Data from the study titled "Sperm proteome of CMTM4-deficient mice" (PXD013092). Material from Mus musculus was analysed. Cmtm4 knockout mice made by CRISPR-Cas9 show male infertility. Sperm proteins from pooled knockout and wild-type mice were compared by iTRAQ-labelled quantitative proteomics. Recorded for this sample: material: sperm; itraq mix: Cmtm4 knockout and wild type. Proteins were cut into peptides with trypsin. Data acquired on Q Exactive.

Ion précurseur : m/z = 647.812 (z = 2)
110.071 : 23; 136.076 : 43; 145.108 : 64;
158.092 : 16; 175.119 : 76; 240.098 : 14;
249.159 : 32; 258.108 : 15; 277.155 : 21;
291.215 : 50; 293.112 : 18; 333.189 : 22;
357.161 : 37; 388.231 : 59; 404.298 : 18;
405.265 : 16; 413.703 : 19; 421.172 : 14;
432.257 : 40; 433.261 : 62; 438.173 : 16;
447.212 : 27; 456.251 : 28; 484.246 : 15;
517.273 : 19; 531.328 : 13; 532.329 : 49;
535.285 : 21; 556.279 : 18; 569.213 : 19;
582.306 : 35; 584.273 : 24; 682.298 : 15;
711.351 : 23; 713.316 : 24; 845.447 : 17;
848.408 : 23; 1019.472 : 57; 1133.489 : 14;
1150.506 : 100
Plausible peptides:
1. [iTRAQ4plex]-MGNHELYMR, probability 99%
Modifications: an iTRAQ 4-plex tag on the N-terminus | Formula: C52[13C]3H87N16[15N]O15S2 | Calculated mass: 1293.6080 Da | Share of listed intensity explained: 43% | Cleavages seen: 6 of 8 | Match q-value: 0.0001 | Neutral mass: 1293.609 Da | Residues whose order the peaks leave open: G2-N3, Y7-M8
Assigned peaks: 175.119 = y1, 145.108 = cleaved tag, 1019.472 = y8, 136.076 = immonium Y, 357.161 = b5²⁺, 582.306 = y4, 447.212 = b3, 713.316 = b5, 584.273 = b4, 110.071 = immonium H, 848.408 = y6, 711.351 = y5, 413.703 = b6²⁺, 556.279 = a4, 158.092 = y1-NH3, 438.173 = internal-GNHE